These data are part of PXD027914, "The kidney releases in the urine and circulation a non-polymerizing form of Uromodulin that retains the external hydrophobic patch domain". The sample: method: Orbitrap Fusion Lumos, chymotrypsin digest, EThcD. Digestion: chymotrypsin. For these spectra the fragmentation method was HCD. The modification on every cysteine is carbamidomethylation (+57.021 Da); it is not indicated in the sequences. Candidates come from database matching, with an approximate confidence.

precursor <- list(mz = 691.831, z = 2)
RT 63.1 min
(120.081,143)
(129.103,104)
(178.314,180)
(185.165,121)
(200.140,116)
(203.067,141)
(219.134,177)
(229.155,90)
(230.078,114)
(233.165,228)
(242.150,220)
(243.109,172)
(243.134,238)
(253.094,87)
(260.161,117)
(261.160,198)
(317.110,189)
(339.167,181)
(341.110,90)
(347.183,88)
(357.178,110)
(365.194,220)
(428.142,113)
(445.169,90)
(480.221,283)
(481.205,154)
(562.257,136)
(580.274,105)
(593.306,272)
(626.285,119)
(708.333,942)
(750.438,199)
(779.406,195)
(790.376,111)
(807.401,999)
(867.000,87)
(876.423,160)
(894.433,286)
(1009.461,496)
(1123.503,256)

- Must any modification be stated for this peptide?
  Nope.

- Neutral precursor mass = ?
  Neutral mass: 1381.647 Da; formula: (m/z − 1.00728) × 2.

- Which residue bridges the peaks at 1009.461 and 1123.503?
  The spacing of 114.042 matches asparagine (N), whose residue mass is 114.043.

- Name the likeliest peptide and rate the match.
  NLHDLDVSDNQL
ID confidence: confident
Could also be: none

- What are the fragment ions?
  200.14 -> a2, 203.07 -> SD internal, 230.08 -> DN internal, 242.15 -> y2-H2O, 243.11 -> NQ internal, 243.13 -> y2-NH3, 253.09 -> HD internal, 260.16 -> y2, 317.11 -> SDN internal, 347.18 -> b3-H2O, 357.18 -> y3-NH3, 365.19 -> b3, 445.17 -> SDNQ internal, 480.22 -> b4, 481.21 -> HDLD internal, 562.26 -> b10²⁺, 593.31 -> b5, 626.29 -> b11²⁺, 708.33 -> b6, 779.41 -> a7, 790.38 -> b7-NH3, 807.40 -> b7, 876.42 -> b8-H2O, 894.43 -> b8, 1009.46 -> b9, 1123.50 -> b10

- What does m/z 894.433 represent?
  m/z 894.433 represents b8, namely the first 8 residues (NLHDLDVS), charge 1+.

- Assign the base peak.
  m/z 807.401 is identified as b7, representing the first 7 residues (NLHDLDV), charge 1+.